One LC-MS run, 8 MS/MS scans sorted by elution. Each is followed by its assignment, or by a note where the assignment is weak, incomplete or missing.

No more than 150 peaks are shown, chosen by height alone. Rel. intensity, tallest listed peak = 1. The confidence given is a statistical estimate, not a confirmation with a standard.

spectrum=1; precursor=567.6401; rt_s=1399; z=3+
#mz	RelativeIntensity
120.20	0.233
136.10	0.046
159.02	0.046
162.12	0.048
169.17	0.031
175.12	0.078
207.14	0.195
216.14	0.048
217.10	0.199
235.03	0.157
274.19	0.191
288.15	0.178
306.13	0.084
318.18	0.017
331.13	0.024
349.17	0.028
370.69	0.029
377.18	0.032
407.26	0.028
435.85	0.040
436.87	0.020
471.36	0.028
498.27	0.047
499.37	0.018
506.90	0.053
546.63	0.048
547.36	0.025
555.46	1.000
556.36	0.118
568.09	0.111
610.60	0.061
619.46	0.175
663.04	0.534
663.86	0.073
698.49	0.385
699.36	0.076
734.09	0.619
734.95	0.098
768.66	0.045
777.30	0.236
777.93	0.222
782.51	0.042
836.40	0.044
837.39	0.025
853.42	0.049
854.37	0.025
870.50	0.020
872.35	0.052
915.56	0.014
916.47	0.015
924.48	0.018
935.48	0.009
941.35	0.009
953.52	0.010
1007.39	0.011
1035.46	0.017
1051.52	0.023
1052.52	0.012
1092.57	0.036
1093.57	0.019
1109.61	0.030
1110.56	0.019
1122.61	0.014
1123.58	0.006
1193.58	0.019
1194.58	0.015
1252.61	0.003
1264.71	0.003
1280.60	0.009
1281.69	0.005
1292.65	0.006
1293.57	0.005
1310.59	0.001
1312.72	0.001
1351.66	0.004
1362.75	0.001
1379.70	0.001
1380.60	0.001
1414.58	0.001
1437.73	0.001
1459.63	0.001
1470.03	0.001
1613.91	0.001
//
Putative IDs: unassigned

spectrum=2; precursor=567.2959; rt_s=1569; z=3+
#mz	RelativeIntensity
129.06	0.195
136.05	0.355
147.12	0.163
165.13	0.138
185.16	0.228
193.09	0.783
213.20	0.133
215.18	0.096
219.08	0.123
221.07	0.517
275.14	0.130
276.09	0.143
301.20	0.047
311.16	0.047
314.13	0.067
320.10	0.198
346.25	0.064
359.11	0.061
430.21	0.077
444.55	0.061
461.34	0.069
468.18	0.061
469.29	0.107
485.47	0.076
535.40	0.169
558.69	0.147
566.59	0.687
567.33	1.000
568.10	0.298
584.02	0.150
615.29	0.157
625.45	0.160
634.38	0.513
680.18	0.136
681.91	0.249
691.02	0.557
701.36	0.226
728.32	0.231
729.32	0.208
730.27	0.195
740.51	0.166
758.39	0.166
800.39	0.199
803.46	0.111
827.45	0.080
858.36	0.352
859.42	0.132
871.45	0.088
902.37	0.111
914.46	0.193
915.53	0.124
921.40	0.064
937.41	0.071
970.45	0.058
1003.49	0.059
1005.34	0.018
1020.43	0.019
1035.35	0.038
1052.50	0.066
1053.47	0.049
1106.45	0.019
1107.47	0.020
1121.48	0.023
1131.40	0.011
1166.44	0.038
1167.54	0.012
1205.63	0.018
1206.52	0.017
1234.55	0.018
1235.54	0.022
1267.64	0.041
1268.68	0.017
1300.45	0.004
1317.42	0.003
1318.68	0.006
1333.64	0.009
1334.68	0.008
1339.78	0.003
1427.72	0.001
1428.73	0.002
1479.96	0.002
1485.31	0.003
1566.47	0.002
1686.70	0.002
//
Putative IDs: {"GYVLTNN[Deamidated]HVINQAQK": "very likely, 85%", "GYVLTN[Deamidated]NHVINQAQK": "long shot, 10%"}
Too few site-determining ions to place the modification firmly.
Error: -1.8 ppm
Assignments (best match): 129.06 = y1-H2O, 136.05 = imm Y, 147.12 = y1, 193.09 = a2, 221.07 = b2, 275.14 = y2, 320.10 = b3, 346.25 = y3, 469.29 = y8++, 584.02 = y10++, 625.45 = y11-H2O++, 634.38 = y11++, 681.91 = y12-H2O++, 691.02 = y12++, 701.36 = y6, 740.51 = y13++, 800.39 = y7, 937.41 = y8, 1052.50 = y9, 1053.47 = y9 iso1, 1166.44 = y10, 1167.54 = y10 iso1, 1267.64 = y11, 1268.68 = y11 iso1

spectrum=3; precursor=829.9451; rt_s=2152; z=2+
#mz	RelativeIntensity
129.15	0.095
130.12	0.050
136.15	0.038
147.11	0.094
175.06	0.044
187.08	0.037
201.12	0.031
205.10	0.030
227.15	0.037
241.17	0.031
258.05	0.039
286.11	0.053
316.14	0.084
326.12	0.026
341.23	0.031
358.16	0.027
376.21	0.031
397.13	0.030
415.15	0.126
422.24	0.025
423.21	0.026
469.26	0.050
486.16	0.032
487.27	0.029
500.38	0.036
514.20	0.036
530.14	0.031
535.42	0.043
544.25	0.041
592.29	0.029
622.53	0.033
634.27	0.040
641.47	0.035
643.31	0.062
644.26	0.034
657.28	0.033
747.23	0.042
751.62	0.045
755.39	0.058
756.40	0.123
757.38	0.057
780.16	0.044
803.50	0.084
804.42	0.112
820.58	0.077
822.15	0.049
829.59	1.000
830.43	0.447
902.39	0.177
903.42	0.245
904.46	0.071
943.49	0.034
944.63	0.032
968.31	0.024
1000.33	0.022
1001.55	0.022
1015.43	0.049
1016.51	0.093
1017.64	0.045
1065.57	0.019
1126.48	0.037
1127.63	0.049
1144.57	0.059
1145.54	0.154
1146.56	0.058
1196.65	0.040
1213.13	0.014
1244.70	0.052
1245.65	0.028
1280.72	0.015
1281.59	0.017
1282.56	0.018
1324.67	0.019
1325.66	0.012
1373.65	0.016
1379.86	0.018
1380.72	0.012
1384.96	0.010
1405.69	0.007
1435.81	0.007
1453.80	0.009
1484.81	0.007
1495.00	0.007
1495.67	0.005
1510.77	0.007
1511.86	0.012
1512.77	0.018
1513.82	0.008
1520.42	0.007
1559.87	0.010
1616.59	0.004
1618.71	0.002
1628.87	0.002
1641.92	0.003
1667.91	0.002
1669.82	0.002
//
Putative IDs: {"VGEEVEIVGIKETQ[Deamidated]K": "toss-up, 45%"}
Assignments: 129.15 = a2, 147.11 = y1, 286.11 = b3, 397.13 = b4-H2O, 415.15 = b4, 486.16 = a5, 514.20 = b5, 634.27 = y5, 643.31 = b6, 644.26 = b6 iso1, 756.40 = b7, 757.38 = b7 iso1, 804.42 = y7, 820.58 = precursor-H2O++, 903.42 = y8, 904.46 = y8 iso1, 1016.51 = y9, 1017.64 = y9 iso1, 1127.63 = y10-H2O, 1145.54 = y10, 1146.56 = y10 iso1, 1244.70 = y11, 1245.65 = y11 iso1, 1282.56 = b12, 1373.65 = y12, 1495.67 = b14-NH3, 1512.77 = b14, 1513.82 = b14 iso1, 1559.87 = y14

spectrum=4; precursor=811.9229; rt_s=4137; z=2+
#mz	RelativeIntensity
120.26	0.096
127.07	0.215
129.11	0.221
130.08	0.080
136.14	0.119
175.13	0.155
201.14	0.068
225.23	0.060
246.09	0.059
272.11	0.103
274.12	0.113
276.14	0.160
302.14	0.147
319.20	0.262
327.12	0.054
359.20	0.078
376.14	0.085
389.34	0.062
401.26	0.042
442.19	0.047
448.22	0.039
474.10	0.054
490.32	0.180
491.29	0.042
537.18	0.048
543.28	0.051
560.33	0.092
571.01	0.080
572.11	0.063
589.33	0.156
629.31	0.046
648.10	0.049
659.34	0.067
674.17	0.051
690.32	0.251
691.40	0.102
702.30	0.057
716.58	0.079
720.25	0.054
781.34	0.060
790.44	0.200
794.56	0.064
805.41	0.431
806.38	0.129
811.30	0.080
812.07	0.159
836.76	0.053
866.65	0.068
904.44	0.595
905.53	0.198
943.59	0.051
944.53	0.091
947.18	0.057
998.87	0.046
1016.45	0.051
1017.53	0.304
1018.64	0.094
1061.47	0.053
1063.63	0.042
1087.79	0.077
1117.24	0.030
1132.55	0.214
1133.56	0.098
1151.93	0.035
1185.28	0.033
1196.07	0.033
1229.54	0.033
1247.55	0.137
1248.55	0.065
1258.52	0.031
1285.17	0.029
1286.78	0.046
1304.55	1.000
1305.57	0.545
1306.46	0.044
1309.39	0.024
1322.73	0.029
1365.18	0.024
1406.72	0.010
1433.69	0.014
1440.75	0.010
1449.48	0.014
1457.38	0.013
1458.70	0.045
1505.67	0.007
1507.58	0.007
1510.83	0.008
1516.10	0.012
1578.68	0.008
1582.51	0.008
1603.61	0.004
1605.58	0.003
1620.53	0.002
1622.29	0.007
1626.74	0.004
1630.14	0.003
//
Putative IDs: {"FK[Carbamyl]GDDIVDTVTLTR": "very likely, 85%", "[Carbamyl]-FKGDDIVDTVTLTR": "long shot, 5%"}
Too few site-determining ions to place the modification firmly.
Error: +0.1 ppm
Assignments (best match): 175.13 = y1, 276.14 = y2, 302.14 = b2-NH3, 319.20 = b2, 359.20 = b3-NH3, 376.14 = b3, 389.34 = y3, 474.10 = b4-NH3, 490.32 = y4, 589.33 = y5, 690.32 = y6, 691.40 = y6 iso1, 702.30 = b6-NH3, 790.44 = a7, 805.41 = y7, 806.38 = y7 iso1, 904.44 = y8, 905.53 = y8 iso1, 1016.45 = b9-H2O, 1017.53 = y9, 1018.64 = y9 iso1, 1132.55 = y10, 1133.56 = b10, 1229.54 = y11-H2O, 1247.55 = y11, 1248.55 = y11 iso1, 1304.55 = y12, 1305.57 = y12 iso1, 1458.70 = y13-NH3

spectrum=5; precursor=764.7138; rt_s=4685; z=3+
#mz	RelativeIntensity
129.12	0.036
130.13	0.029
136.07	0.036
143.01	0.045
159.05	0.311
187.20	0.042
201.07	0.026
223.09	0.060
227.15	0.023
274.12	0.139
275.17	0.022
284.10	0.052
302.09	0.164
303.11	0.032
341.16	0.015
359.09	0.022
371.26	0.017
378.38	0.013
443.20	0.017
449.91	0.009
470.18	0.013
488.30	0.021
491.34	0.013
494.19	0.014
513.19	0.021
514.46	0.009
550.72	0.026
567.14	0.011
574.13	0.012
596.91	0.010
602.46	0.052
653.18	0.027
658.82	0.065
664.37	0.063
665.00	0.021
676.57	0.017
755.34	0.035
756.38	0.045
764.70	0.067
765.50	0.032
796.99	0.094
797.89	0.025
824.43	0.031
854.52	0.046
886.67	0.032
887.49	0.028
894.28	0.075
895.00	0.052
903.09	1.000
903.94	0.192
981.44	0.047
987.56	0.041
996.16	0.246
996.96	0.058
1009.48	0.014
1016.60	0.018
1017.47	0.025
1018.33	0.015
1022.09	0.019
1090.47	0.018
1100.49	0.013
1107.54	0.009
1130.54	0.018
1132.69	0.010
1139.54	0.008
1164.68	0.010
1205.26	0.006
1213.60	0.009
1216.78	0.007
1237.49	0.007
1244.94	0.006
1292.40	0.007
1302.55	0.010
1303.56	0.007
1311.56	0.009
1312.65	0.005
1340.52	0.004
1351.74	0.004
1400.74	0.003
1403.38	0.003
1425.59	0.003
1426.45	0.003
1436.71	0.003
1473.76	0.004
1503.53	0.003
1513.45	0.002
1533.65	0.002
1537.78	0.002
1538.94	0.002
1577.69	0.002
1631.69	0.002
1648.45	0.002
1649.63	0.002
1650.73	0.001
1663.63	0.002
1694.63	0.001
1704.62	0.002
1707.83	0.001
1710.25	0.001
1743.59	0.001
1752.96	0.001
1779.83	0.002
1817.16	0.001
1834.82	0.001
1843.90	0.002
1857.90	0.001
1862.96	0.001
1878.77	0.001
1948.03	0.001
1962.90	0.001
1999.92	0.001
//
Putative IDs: {"DWWPN[Deamidated]QLRVDLLNQHSNR": "likely, 70%", "DWWPNQ[Deamidated]LRVDLLNQHSNR": "long shot, 10%"}
Too few site-determining ions to place the modification firmly.
Assignments (best match): 159.05 = imm W, 274.12 = a2, 284.10 = b2-H2O, 302.09 = b2, 359.09 = y3-NH3, 488.30 = b3, 513.19 = y4, 602.46 = y15+++, 664.37 = y16+++, 755.34 = y6, 796.99 = y13++, 854.52 = y14++, 903.09 = y15++, 981.44 = y8, 996.16 = y16++

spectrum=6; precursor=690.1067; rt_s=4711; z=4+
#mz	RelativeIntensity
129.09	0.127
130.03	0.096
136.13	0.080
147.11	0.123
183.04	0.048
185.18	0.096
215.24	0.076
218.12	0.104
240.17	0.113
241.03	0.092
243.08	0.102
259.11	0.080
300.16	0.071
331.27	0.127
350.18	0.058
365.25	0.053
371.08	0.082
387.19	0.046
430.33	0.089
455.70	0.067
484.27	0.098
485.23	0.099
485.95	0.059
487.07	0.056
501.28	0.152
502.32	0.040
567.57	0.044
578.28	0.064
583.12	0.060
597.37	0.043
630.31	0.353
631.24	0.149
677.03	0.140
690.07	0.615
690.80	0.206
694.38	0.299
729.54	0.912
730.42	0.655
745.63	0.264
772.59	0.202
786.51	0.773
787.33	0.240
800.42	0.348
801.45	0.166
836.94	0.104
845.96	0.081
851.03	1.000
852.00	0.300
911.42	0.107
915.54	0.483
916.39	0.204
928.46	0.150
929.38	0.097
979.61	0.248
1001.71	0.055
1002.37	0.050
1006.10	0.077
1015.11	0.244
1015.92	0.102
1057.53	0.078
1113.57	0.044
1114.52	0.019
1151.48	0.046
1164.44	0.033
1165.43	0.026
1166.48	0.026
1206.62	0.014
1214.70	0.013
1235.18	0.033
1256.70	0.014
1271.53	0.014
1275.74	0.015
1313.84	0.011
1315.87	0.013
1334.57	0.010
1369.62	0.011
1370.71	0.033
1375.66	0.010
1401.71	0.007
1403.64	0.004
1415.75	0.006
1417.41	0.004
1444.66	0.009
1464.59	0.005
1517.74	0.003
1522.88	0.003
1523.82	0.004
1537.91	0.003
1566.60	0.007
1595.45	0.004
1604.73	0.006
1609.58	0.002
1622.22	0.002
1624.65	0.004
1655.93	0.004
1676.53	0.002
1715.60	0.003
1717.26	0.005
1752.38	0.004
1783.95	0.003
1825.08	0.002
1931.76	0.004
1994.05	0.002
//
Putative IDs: unknown

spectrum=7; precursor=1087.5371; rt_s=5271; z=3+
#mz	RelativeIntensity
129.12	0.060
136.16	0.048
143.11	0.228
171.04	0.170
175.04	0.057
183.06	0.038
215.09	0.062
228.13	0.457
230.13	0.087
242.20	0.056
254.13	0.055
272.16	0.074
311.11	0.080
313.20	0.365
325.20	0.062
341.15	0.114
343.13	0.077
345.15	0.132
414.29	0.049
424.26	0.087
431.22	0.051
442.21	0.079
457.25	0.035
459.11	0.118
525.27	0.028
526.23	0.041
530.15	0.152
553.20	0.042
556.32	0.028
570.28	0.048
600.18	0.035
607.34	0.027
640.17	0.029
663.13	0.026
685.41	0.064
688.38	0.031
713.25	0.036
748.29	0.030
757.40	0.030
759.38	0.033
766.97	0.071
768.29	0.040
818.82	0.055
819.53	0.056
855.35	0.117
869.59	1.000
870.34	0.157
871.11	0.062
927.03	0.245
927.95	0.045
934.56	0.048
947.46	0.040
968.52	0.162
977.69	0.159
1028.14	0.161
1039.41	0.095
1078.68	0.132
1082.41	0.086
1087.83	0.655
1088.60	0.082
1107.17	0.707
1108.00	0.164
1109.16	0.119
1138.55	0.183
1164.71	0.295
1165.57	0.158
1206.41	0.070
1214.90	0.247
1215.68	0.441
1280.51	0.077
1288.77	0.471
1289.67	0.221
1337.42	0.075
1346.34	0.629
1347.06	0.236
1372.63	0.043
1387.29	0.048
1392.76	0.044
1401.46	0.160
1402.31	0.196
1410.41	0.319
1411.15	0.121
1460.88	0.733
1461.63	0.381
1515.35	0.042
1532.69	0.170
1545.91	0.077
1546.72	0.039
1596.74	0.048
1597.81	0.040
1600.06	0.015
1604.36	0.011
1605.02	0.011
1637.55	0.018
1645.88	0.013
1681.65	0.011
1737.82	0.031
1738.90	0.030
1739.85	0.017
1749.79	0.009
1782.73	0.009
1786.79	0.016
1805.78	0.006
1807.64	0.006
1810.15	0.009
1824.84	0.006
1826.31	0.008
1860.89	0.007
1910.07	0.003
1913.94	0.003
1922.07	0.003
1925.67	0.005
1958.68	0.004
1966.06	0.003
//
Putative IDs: {"VAGITQDFTDGTTTN[Deamidated]TGRGLDVAISQNGFFR": "very likely, 90%"}
Error: +4.6 ppm
Assignments: 143.11 = a2, 171.04 = b2, 175.04 = y1, 228.13 = b3, 313.20 = a4, 341.15 = b4, 414.29 = a5, 424.26 = b5-H2O, 442.21 = b5, 526.23 = y4, 570.28 = b6, 640.17 = y5, 685.41 = b7, 768.29 = y6, 818.82 = y15++, 855.35 = y7, 869.59 = y16++, 927.03 = y17++, 968.52 = y8, 977.69 = y18++, 1028.14 = y19++, 1039.41 = y9, 1078.68 = y20++, 1107.17 = y21++, 1138.55 = y10, 1164.71 = y22++, 1214.90 = y23++, 1288.77 = y24++, 1346.34 = y25++, 1401.46 = y26-H2O++ or y26-NH3++, 1410.41 = y26++, 1460.88 = y27++, 1545.91 = y29++, 1681.65 = b17, 1737.82 = y16, 1738.90 = y16 iso1

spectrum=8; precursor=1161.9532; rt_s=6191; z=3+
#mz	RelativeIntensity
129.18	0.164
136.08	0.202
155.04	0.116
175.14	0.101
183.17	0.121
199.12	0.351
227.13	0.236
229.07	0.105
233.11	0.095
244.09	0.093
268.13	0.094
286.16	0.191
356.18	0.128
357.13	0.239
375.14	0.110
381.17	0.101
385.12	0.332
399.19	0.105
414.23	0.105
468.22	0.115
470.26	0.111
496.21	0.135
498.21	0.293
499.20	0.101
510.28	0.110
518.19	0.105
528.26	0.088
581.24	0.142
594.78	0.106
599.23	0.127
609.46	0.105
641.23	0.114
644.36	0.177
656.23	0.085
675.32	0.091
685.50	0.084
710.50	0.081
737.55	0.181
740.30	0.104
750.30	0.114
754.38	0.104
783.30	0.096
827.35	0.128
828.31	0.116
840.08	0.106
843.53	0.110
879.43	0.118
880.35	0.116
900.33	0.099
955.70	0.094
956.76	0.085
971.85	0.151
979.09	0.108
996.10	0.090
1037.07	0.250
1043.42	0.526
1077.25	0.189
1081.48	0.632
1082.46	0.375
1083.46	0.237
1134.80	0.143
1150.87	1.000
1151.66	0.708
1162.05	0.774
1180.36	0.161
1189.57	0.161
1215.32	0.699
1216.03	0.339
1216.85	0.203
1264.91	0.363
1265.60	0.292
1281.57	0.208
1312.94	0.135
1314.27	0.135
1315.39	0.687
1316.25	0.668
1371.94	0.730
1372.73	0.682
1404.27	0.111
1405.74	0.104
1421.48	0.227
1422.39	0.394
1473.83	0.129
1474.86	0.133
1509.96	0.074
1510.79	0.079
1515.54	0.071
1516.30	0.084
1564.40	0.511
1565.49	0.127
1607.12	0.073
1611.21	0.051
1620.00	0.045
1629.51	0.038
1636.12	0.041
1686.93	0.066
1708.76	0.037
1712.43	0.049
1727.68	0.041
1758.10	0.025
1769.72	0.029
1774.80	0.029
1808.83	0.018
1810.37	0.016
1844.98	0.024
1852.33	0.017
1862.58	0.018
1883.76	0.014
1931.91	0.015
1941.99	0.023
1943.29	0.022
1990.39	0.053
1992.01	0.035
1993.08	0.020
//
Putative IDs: {"ILEPGMVLTVEPGLYIAPDADVPEQYRGIGIR picked at isotope +2": "near certain, 98%"}
Assignments: 136.08 = imm Y, 175.14 = y1, 199.12 = a2, 227.13 = b2, 356.18 = b3, 498.21 = y5-NH3, 499.20 = y5-NH3 iso1, 510.28 = b5, 594.78 = y10++, 641.23 = b6, 644.36 = y11++, 737.55 = y13++, 740.30 = b7, 843.53 = y15++ or y23+++, 879.43 = y16++, 996.10 = b19-H2O++, 1150.87 = y21++, 1215.32 = y22++, 1264.91 = y23++, 1315.39 = y24++, 1371.94 = y25++, 1421.48 = y26++, 1473.83 = y13, 1474.86 = y13 iso1, 1515.54 = y28++

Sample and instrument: Digestion: trypsin. Instrument: Orbitrap Fusion, HCD. MS2 resolution: low (0.5 m/z tolerance).